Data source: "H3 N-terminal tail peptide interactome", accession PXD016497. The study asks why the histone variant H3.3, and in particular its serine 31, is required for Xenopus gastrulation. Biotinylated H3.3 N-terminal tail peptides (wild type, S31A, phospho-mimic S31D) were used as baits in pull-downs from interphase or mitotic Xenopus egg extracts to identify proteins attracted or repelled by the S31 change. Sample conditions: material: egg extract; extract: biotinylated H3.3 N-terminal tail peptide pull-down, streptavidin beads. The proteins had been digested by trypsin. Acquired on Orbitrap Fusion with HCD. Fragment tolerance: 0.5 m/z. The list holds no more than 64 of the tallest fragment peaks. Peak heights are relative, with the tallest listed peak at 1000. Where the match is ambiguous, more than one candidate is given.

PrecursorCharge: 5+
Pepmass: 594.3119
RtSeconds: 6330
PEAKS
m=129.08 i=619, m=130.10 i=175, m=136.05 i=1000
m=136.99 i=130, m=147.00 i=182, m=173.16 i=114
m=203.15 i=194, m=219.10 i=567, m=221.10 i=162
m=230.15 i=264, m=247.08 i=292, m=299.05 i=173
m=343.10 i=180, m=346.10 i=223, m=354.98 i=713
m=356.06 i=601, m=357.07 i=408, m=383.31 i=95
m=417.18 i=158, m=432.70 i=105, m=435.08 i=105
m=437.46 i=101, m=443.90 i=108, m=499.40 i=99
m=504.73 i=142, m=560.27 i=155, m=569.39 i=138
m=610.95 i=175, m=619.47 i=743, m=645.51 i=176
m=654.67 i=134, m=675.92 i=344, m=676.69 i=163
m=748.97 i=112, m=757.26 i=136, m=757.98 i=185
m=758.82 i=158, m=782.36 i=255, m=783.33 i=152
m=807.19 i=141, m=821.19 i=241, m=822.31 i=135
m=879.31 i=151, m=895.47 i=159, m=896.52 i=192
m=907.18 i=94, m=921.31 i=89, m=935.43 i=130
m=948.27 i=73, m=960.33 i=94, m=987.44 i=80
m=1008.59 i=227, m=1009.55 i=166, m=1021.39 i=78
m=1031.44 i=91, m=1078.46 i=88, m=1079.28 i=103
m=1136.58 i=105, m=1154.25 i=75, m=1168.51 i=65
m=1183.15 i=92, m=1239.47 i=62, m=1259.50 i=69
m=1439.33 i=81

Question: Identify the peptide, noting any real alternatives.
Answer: VFMGLSFKDENGEYLTQLIHDLAAKK
Reliability: 99%

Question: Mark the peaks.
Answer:
147.00 → y1
346.10 → y3
417.18 → y4
895.47 → y8
1008.59 → y9
1136.58 → y10
619.47 → y11^2+
675.92 → y12^2+
757.26 → y13^2+
247.08 → b2
435.08 → b4
129.08 → y1-H2O
219.10 → a2
782.36 → y7 or b7
136.05 → Imm-Y
1009.55 → y9 isotope